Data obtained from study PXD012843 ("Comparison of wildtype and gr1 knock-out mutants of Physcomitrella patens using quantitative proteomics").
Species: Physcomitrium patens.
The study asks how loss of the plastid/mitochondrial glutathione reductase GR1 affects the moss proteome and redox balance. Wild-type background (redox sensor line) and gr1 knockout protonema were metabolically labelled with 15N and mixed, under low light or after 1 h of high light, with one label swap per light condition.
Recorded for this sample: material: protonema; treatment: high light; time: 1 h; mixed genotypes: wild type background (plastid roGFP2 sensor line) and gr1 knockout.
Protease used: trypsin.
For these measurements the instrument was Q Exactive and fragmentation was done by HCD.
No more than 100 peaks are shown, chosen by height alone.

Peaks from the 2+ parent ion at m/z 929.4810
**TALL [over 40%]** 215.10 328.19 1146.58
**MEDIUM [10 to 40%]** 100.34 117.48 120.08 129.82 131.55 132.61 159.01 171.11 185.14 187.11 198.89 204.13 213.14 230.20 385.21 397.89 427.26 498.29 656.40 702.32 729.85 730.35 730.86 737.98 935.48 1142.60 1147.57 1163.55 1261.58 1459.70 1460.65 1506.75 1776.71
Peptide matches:
- DVIVAVDPDDYPEILGK, 99%
PTMs: none
Elemental formula: C84H132N18O29
Calculated mass: 1856.9408 Da
Mass error: +3.6 ppm
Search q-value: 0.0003
Protein match: MGS-like domain-containing protein (LOC112289726, A0A2K1JS14)
Location: 235-251
Taxon: Physcomitrium patens
Neutral mass: 1856.947 Da
Peaks accounted for: 171.11 is internal VA | 187.11 is a2 | 204.13 is y2 | 215.10 is b2 | 328.19 is b3 | 385.21 is internal VAVD | 427.26 is b4 | 498.29 is b5 | 656.40 is y6 | 1146.58 is y10 | 1147.57 is y10+i | 1261.58 is y11